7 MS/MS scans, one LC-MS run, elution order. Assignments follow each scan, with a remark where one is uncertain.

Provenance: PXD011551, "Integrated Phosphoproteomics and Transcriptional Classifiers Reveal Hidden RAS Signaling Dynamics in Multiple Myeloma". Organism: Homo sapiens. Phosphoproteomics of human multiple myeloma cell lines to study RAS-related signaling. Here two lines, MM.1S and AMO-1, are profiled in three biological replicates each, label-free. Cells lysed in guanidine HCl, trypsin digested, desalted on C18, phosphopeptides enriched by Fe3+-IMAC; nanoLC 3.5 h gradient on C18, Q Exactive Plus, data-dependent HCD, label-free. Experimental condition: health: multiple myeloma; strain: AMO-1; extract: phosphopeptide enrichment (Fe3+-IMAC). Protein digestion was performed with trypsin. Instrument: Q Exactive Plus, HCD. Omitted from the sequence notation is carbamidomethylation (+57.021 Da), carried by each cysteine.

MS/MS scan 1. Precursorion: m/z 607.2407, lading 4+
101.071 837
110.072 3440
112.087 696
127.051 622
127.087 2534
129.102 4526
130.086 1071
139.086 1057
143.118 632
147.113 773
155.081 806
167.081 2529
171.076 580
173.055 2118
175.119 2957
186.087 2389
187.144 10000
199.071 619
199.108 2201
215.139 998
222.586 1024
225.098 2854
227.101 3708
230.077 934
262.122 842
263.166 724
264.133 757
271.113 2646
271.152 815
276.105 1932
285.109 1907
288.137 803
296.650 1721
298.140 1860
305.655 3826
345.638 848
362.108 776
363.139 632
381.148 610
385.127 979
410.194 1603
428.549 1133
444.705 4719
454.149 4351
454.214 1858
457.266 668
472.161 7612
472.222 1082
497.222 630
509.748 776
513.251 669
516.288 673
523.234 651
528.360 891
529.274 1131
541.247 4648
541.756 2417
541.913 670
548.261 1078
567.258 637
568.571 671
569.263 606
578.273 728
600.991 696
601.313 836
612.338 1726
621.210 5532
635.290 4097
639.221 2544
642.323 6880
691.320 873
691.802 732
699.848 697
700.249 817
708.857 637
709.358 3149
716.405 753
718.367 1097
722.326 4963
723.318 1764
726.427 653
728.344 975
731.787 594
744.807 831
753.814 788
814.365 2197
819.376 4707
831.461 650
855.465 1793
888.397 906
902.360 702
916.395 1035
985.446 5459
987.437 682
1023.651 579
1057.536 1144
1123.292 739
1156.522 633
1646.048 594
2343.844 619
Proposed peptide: HSCSPMGDGDPEAMEES[Phospho]PRKK picked at isotope +1
Assignment confidence: 0.90
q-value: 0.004 | Protein's organism: Homo sapiens | Order not fixed by the main ion series: H1-S2, G7-D10, P11-E12, A13-S17, P18-K20
Fragment matches:
| m/z | ion |
|---|---|
| 110.072 | immonium H |
| 112.087 | immonium R-17 |
| 129.102 | y1-18 |
| 130.086 | y1-17 |
| 147.113 | y1 |
| 225.098 | b2 |
| 230.077 | int(GDG) |
| 276.105 | b5-18(2+) |
| 285.109 | b5(2+) |
| 298.140 | int(PEA) |
| 385.127 | b3 |
| 454.149 | b4-18 |
| 472.161 | b4 |
| 528.360 | y4 |
| 529.274 | y9-98(2+) |
| 569.263 | y9-18(2+) |
| 578.273 | y9(2+) |
| 642.323 | y11-98(2+) |
| 691.320 | y11(2+) |
| 699.848 | y12-98(2+) |
| 700.249 | b6 |
| 726.427 | y6-98 |
| 728.344 | y13-98(2+) |
| 814.365 | y15-98(2+) |
| 855.465 | y7-98 |
| 1057.536 | y9-98 |

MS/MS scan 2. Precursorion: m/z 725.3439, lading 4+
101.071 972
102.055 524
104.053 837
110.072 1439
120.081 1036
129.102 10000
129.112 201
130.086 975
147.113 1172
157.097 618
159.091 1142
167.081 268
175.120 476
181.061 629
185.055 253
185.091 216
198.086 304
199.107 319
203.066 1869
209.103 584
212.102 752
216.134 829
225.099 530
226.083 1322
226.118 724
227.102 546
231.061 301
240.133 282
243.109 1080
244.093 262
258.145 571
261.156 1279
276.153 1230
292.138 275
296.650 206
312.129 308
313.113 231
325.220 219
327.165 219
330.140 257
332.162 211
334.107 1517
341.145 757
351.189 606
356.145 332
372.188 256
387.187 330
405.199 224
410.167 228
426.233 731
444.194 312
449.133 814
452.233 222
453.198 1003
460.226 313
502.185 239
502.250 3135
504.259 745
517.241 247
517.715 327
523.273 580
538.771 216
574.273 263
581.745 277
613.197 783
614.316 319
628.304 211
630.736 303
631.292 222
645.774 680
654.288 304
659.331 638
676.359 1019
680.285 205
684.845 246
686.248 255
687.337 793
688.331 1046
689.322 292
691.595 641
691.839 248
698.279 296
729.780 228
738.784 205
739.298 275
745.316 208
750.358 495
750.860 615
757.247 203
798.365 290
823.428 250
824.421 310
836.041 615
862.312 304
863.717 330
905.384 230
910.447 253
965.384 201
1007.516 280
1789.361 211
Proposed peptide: QNSPAGNKENIKPNETS[Phospho]PSFSKAENK picked at isotope +2
Assignment confidence: 0.85
Protein's organism: Homo sapiens | Order not fixed by the main ion series: Q1-N2, P4-S17, S21-E24
Fragment matches:
| m/z | ion |
|---|---|
| 101.071 | a1 |
| 102.055 | immonium E |
| 120.081 | immonium F |
| 129.102 | y1-18 |
| 130.086 | y1-17 |
| 147.113 | y1 |
| 225.099 | b2-18 |
| 226.083 | b2-17 |
| 226.118 | int(PAG) |
| 243.109 | b2 |
| 261.156 | y2 |
| 312.129 | b3-18 |
| 313.113 | b3-17 |
| 330.140 | b3 |
| 332.162 | int(PSF) |
| 341.145 | int(PNE) |
| 372.188 | y3-18 |
| 410.167 | b4-17 |
| 504.259 | y9(2+) |
| 538.771 | y10-98(2+) |
| 659.331 | y6-17 |
| 676.359 | y6 |
| 823.428 | y7 |
| 910.447 | y8 |
| 1007.516 | y9 |

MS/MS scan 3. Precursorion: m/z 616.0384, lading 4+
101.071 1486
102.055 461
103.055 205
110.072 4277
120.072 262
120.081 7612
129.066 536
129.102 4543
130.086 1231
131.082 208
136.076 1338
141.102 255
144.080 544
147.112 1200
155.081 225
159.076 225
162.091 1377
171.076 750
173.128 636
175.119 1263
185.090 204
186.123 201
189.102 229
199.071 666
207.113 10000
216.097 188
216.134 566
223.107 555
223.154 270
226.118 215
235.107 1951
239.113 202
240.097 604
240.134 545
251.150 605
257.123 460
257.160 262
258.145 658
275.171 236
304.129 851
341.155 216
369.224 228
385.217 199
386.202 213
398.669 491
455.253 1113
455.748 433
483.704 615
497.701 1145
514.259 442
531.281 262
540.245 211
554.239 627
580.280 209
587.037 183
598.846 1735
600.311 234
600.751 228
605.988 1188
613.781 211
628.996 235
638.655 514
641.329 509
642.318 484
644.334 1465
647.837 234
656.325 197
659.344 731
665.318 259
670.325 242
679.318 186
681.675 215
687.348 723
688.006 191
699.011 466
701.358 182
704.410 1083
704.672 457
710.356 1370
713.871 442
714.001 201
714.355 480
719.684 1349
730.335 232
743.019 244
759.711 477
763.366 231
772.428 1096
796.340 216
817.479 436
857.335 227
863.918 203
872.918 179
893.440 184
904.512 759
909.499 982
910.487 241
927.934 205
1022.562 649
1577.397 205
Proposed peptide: SFS[Phospho]EN[Deamidated]GDRSQHLLHLQQQQK
Assignment confidence: 0.80
Fragment matches:
| m/z | ion |
|---|---|
| 101.071 | immonium Q |
| 102.055 | immonium E |
| 110.072 | immonium H |
| 120.081 | immonium F |
| 129.102 | y1-18 |
| 130.086 | y1-17 |
| 147.112 | y1 |
| 207.113 | a2 |
| 216.097 | int(SQ) |
| 223.154 | int(HL-28) |
| 235.107 | b2 |
| 251.150 | int(HL) |
| 257.123 | int(QQ) |
| 257.160 | y2-18 |
| 258.145 | y2-17 |
| 275.171 | y2 |
| 304.129 | b3-98 |
| 385.217 | y3-18 |
| 386.202 | y3-17 |
| 455.253 | y7(2+) |
| 514.259 | y4-17 |
| 531.281 | y4 |
| 605.988 | y15(3+) |
| 642.318 | y5-17 |
| 644.334 | y16(3+) |
| 659.344 | y5 |
| 687.348 | y17(3+) |
| 743.019 | y18(3+) |
| 772.428 | y6 |
| 909.499 | y7 |
| 1022.562 | y8 |

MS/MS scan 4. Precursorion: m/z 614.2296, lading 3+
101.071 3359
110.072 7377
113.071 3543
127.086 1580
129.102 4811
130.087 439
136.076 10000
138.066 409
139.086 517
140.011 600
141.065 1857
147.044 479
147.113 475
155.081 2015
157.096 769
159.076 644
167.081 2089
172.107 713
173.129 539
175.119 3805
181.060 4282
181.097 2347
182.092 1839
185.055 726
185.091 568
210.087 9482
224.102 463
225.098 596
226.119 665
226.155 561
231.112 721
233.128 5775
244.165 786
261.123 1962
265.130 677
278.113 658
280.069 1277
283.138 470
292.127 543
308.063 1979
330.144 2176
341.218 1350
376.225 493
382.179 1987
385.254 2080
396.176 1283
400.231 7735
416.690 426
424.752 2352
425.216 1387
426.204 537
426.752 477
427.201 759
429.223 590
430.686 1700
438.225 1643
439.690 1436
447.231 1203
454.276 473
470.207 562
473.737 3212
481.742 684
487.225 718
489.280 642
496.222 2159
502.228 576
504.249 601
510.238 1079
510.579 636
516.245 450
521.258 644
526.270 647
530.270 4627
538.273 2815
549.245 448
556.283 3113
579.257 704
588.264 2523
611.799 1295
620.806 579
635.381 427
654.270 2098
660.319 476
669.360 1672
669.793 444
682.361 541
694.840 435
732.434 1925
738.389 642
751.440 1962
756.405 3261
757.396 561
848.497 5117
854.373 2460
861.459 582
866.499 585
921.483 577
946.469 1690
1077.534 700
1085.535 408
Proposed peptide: S[Phospho]AS[Phospho]PYPSHSLSS[Phospho]PQR
Assignment confidence: 0.75
Lower-ranked matches: S[Phospho]AS[Phospho]PYPSHSLS[Phospho]SPQR [0.20]
Localization is not certain.
Protein's organism: Homo sapiens
Fragment matches (first sequence):
| m/z | ion |
|---|---|
| 101.071 | immonium Q |
| 110.072 | immonium H |
| 136.076 | immonium Y |
| 140.011 | a1 |
| 141.065 | b2-98 |
| 175.119 | y1 |
| 308.063 | b3-98 |
| 400.231 | y3 |
| 425.216 | int(SHSL) |
| 447.231 | y8-98(2+) |
| 496.222 | y8(2+) |
| 556.283 | y5-98 |
| 579.257 | y10-18(2+) |
| 588.264 | y10(2+) |
| 620.806 | y11-98(2+) |
| 654.270 | y5 |
| 669.360 | y6-98 |
| 669.793 | y11(2+) |
| 756.405 | y7-98 |
| 854.373 | y7 |
| 1077.534 | y10-98 |

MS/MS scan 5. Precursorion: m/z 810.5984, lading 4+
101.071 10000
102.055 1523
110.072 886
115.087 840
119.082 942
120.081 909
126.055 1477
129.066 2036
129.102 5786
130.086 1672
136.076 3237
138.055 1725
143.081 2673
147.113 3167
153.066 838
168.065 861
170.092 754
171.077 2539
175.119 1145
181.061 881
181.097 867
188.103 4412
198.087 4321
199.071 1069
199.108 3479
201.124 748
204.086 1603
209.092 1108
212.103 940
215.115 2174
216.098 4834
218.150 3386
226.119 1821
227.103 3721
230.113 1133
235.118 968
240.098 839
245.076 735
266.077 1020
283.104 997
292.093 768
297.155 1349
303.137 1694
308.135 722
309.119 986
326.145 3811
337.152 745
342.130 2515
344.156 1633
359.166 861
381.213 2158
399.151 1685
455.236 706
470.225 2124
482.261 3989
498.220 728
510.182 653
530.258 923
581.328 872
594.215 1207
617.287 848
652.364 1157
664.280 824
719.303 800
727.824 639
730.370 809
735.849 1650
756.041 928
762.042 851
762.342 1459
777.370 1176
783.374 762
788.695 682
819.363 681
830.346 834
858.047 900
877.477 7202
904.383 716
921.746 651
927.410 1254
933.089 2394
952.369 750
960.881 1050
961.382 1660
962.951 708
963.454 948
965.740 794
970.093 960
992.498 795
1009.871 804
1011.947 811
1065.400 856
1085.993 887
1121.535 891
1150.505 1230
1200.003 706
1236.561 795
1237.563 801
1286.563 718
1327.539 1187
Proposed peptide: NTQPEDGVEMDTRQS[Phospho]PHDEDPQAVTYAK picked at isotope +1
Assignment confidence: 0.85
Lower-ranked matches: NTQPEDGVEMDT[Phospho]RQSPHDEDPQAVTYAK picked at isotope +1 [0.10]
Localization is not certain.
Protein's organism: Homo sapiens | Order not fixed by the main ion series: N1-T2, P4-D11, T12-S15, P16-H17, P21-Q22
Fragment matches (first sequence):
| m/z | ion |
|---|---|
| 101.071 | immonium Q |
| 102.055 | immonium E |
| 110.072 | immonium H |
| 129.102 | y1-18 |
| 130.086 | y1-17 |
| 136.076 | immonium Y |
| 147.113 | y1 |
| 188.103 | a2 |
| 198.087 | b2-18 |
| 199.071 | b2-17 |
| 201.124 | y2-17 |
| 216.098 | b2 |
| 218.150 | y2 |
| 297.155 | int(PQA) |
| 326.145 | b3-18 |
| 342.130 | int(PED) |
| 344.156 | b3 |
| 381.213 | y3 |
| 399.151 | int(PEDG) |
| 482.261 | y4 |
| 498.220 | int(PEDGV) |
| 581.328 | y5 |
| 594.215 | int(PHDED) |
| 652.364 | y6 |
| 735.849 | y13(2+) |
| 877.477 | y8 |
| 962.951 | y17-98(2+) |
| 963.454 | y17-98(2+) iso1 |
| 965.740 | y25(3+) |
| 992.498 | y9 |
| 1011.947 | y17(2+) |
| 1085.993 | y19-98(2+) |
| 1121.535 | y10 |
| 1150.505 | y20-98(2+) |
| 1236.561 | y11 |
| 1237.563 | y11 iso1 |

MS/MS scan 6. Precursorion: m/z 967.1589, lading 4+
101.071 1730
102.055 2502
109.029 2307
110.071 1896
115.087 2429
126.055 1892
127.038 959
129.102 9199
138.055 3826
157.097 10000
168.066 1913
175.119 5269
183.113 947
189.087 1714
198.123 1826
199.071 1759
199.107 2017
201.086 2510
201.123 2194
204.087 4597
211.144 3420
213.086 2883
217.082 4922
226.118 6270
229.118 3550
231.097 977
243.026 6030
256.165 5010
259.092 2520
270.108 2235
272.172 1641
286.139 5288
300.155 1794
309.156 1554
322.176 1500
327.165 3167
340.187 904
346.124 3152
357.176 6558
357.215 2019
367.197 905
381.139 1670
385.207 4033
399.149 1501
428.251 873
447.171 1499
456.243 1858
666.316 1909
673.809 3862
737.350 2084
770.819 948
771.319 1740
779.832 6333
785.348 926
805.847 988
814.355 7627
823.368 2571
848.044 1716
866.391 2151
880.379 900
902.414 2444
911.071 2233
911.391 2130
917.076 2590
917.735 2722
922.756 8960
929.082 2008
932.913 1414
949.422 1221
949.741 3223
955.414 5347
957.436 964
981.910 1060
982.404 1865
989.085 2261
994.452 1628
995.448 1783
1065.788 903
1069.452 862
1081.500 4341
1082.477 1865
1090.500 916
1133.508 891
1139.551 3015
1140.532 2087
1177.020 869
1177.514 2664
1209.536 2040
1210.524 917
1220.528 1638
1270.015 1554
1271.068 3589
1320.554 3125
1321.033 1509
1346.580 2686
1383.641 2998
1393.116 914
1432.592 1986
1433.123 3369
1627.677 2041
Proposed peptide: VGVEASEETPQTSSSSARPGT[Phospho]PS[Phospho]DHQSQEASQFER picked at isotope +2
Assignment confidence: 0.15
Lower-ranked matches: VGVEASEETPQTS[Phospho]SSSARPGT[Phospho]PSDHQSQEASQFER picked at isotope +2 [0.05]; VGVEASEETPQTSS[Phospho]SSARPGT[Phospho]PSDHQSQEASQFER picked at isotope +2 [0.05]
Localization is not certain.
Fragment matches (first sequence):
| m/z | ion |
|---|---|
| 101.071 | immonium Q |
| 102.055 | immonium E |
| 110.071 | immonium H |
| 129.102 | a2 |
| 157.097 | b2 |
| 175.119 | y1 |
| 226.118 | y3(2+) |
| 256.165 | b3 |
| 286.139 | int(GVE) |
| 300.155 | int(VEA) |
| 309.156 | int(TPQ-18) |
| 327.165 | int(TPQ) |
| 346.124 | int(SEE) |
| 357.176 | int(GVEA) |
| 357.215 | a4 |
| 367.197 | b4-18 |
| 385.207 | b4 |
| 428.251 | a5 |
| 447.171 | int(SEET) |
| 456.243 | b5 |
| 666.316 | y5 |
| 673.809 | y11(2+) |
| 737.350 | y6 |
| 814.355 | y14-98(2+) |
| 866.391 | y7 |
| 902.414 | b9 |
| 981.910 | y17-98(2+) |
| 982.404 | y17-98(2+) iso1 |
| 994.452 | y8 |
| 995.448 | y8 iso1 |
| 1081.500 | y9 |
| 1209.536 | y10 |
| 1210.524 | b24-98(2+) |
| 1432.592 | y26-98(2+) |
| 1627.677 | y14-98 |

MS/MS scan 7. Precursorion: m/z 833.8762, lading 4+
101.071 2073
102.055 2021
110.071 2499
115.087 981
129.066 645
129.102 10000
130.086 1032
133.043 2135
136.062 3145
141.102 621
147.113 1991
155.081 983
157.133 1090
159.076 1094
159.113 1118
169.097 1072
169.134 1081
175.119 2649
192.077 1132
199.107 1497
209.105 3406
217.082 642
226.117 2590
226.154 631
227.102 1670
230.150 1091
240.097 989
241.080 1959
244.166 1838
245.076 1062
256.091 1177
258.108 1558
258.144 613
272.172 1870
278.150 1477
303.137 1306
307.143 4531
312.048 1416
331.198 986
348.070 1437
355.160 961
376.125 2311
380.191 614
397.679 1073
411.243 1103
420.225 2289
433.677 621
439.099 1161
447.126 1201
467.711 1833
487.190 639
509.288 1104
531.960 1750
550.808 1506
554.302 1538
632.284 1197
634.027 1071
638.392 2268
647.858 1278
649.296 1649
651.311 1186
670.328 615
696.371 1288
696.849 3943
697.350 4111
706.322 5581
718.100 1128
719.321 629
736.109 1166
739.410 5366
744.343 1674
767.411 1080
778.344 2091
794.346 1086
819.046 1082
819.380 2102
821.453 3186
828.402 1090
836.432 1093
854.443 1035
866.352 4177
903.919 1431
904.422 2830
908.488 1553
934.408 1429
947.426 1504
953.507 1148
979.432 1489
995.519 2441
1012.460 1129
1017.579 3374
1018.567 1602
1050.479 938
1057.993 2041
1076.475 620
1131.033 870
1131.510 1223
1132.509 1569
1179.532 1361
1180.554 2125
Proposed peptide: AHS[Phospho]EKDQPPFGDSDDSVEADKSSPGIHLER picked at isotope +2
Assignment confidence: 0.90
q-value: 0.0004 | Protein's organism: Homo sapiens | Order not fixed by the main ion series: A1-H2, S3-Q7, F10-K21, P24-I26, H27-E29
Fragment matches:
| m/z | ion |
|---|---|
| 101.071 | immonium Q |
| 102.055 | immonium E |
| 110.071 | immonium H |
| 175.119 | y1 |
| 209.105 | b2 |
| 487.190 | b8(2+) |
| 554.302 | y4 |
| 778.344 | b7-98 |
| 819.046 | y23(3+) |
| 819.380 | y23(3+) iso1 |
| 821.453 | y7 |
| 908.488 | y8 |
| 995.519 | y9 |
| 1131.033 | y21(2+) |
| 1179.532 | y22(2+) |